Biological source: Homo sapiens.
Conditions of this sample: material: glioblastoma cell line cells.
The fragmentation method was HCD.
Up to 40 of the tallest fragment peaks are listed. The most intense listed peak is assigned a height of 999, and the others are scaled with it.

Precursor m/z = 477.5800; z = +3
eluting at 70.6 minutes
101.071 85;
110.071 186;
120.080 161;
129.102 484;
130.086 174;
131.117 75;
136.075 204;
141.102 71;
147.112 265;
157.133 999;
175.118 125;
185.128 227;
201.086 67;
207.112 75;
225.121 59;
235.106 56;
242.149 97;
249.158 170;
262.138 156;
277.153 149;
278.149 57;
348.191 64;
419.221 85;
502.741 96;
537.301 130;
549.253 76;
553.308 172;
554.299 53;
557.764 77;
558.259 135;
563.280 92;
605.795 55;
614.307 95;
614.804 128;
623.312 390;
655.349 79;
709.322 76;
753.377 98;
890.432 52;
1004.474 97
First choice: AILQNHTDFKDK with an M+1 precursor, 0.70; alternatively AILQ[Deamidated]NHTDFKDK, 0.20
From protein: Histone-arginine methyltransferase CARM1 (CARM1, Q86X55)
Protein positions: 175-186
Taxon: Homo sapiens
Fragment annotation, taking the likeliest candidate: 101.071: immonium Q | 110.071: immonium H | 120.080: immonium F | 129.102: y1-H2O | 130.086: y1-NH3 | 147.112: y1 | 157.133: a2 | 185.128: b2 | 242.149: int(LQ) | 262.138: y2 | 502.741: y8(2+) | 537.301: y4 | 557.764: y9-H2O(2+) | 558.259: y9-NH3(2+) | 614.307: y10-H2O(2+) | 614.804: y10-NH3(2+) | 623.312: y10(2+) | 753.377: y6 | 890.432: y7 | 1004.474: y8